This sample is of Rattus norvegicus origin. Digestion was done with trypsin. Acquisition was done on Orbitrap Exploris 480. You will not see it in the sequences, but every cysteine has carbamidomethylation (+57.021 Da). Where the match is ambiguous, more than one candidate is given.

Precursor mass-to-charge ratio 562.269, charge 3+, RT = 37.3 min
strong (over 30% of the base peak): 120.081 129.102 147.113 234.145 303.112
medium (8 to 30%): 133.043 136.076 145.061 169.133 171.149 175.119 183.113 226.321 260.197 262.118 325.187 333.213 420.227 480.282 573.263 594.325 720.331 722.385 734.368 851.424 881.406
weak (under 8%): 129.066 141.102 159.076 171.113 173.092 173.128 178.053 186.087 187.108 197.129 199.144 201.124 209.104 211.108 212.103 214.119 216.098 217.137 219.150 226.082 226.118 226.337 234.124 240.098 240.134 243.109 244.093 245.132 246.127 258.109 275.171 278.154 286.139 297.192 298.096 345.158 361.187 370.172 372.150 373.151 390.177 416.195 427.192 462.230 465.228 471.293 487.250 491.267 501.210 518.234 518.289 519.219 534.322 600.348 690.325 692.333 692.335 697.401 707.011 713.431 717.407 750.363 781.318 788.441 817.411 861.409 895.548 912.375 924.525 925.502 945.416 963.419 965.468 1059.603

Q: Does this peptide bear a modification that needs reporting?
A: No modifications to list.

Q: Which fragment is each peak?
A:
- 147.113: y1 +K
- 234.145: y2 +S
- 333.213: y3 +V
- 480.282: y4 +F
- 594.325: y5 +N
- 722.385: y6 +Q
- 851.424: y7 +E
- 965.468: y8 +N
- 145.061: b2 +GS
- 573.263: b6
- 720.331: b7 +F
- 963.419: b9 +NE
- 129.102: y1-H2O
- 370.172: b4-H2O
- 427.192: b5-H2O
- 692.335: a7
- 361.187: internal-NFV
- 372.150: internal-NEQ
- 390.177: internal-QFN
- 519.219: internal-QFNE
- 120.081: F immonium

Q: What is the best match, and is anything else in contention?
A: GSDKGQFNEQNFVSK
Confidence in the match: very strong, 99%

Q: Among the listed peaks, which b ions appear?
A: b2, b6, b7 and b9.

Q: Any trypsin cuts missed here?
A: 1 missed, following K4.